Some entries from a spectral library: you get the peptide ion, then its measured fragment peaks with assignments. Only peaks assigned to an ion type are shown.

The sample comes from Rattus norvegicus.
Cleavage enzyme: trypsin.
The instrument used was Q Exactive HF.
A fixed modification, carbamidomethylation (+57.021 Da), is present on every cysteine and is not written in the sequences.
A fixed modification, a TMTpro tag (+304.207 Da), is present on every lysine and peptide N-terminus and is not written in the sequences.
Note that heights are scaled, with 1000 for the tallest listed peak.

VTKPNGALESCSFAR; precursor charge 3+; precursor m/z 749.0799
ion at 120.081, 55 F immonium
ion at 175.119, 158 y1+
ion at 305.214, 187 tag ion
ion at 376.288, 100 a1+
ion at 404.283, 249 b1+
ion at 505.330, 89 b2+
ion at 727.319, 246 y6+
ion at 856.362, 119 y7+
ion at 909.638, 73 a3+
ion at 937.632, 255 b3+
ion at 969.445, 116 y8+
ion at 1040.482, 63 y9+
ion at 1097.505, 171 y10+
ion at 1148.728, 51 b5+
ion at 1205.759, 118 b6+
ion at 1211.547, 77 y11+
ion at 1276.787, 185 b7+
ion at 1291.576, 77 y12-NH3+
ion at 1308.600, 1000 y12+
ion at 1389.871, 110 b8+
ion at 1518.913, 115 b9+
ion at 1740.901, 134 y13+
ion at 1834.998, 52 b12-H2O+
ion at 1841.950, 357 y14+
Match confidence: confident

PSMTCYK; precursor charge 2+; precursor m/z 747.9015
ion at 305.214, 1000 tag ion
ion at 451.320, 766 y1+
ion at 461.303, 117 a2+
ion at 489.299, 319 b2+
ion at 614.384, 376 y2+
ion at 620.340, 394 b3+
ion at 721.387, 441 b4+
ion at 774.414, 592 y3+
ion at 853.423, 172 a5+
ion at 875.461, 677 y4+
ion at 881.417, 430 b5+
ion at 1006.501, 307 y5+
ion at 1016.488, 188 a6+
ion at 1044.482, 308 b6+
ion at 1093.534, 212 y6+
Match confidence: confident

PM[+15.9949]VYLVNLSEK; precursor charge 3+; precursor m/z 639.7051
ion at 136.076, 582 Y immonium
ion at 200.139, 75 internal NL-CO
ion at 214.119, 54 internal VN
ion at 228.134, 44 internal NL
ion at 305.215, 106 tag ion
ion at 327.203, 31 internal LVN
ion at 451.320, 411 y1+
ion at 485.305, 28 b2-CH4SO+
ion at 549.303, 471 b2+
ion at 562.352, 44 y2-H2O+
ion at 580.363, 258 y2+
ion at 584.373, 67 b3-CH4SO+
ion at 620.377, 108 a3+
ion at 648.371, 1000 b3+
ion at 667.395, 646 y3+
ion at 747.436, 153 b4-CH4SO+
ion at 780.479, 138 y4+
ion at 783.440, 149 a4+
ion at 811.435, 892 b4+
ion at 860.522, 109 b5-CH4SO+
ion at 877.500, 65 y5-NH3+
ion at 894.522, 199 y5+
ion at 924.518, 485 b5+
ion at 959.589, 41 b6-CH4SO+
ion at 976.562, 29 y6-NH3+
ion at 993.591, 48 y6+
ion at 1023.587, 94 b6+
ion at 1073.634, 33 b7-CH4SO+
ion at 1137.630, 68 b7+
ion at 1186.716, 49 b8-CH4SO+
ion at 1250.715, 47 b8+
Match confidence: probable
Competing matches: P[+15.9949]MVYLVNLSEK [unlikely]